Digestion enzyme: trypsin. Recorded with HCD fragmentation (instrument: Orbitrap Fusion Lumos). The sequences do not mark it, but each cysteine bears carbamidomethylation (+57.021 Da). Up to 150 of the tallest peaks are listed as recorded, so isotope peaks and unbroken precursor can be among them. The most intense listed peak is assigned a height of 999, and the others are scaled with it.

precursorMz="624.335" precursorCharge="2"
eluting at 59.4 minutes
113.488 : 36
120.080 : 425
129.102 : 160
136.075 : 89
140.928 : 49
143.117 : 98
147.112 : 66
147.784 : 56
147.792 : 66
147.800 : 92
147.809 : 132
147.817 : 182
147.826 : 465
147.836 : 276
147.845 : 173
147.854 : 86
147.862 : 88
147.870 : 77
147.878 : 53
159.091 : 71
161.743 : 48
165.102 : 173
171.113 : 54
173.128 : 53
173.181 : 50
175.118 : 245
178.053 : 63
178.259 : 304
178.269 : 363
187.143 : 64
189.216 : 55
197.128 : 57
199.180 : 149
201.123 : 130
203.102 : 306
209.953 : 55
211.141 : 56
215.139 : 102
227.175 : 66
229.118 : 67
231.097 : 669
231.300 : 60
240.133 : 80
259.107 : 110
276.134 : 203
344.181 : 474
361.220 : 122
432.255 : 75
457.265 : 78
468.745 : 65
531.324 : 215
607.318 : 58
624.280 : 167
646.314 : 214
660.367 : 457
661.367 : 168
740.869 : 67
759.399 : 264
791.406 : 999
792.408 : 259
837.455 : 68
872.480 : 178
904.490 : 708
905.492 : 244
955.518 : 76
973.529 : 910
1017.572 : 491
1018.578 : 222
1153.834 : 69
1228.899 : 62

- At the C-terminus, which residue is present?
  R, that is, arginine.

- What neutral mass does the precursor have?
  Mass (neutral) 1246.655 Da, computed as (m/z − 1.00728) × 2.

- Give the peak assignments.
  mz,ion
175.12,y1
361.22,y3
432.26,y4
531.32,y5
660.37,y6
791.41,y7
904.49,y8
1017.57,y9
231.10,b2
344.18,b3
457.27,b4
203.10,a2
143.12,internal VA-CO
171.11,internal VA
199.18,internal LL-CO
201.12,internal EV-CO
227.18,internal LL
229.12,internal EV
661.37,y6 13C
792.41,y7 13C
905.49,y8 13C
1018.58,y9 13C

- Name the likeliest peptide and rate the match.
  1) TELLMEVASVR [0.99]

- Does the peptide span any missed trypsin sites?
  Count: 0.

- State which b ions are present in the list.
  b2, b3 and b4.

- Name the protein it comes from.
  Ankyrin 2 (ANK2, A0A2I3MZ30, Papio anubis), residues 2504 to 2514.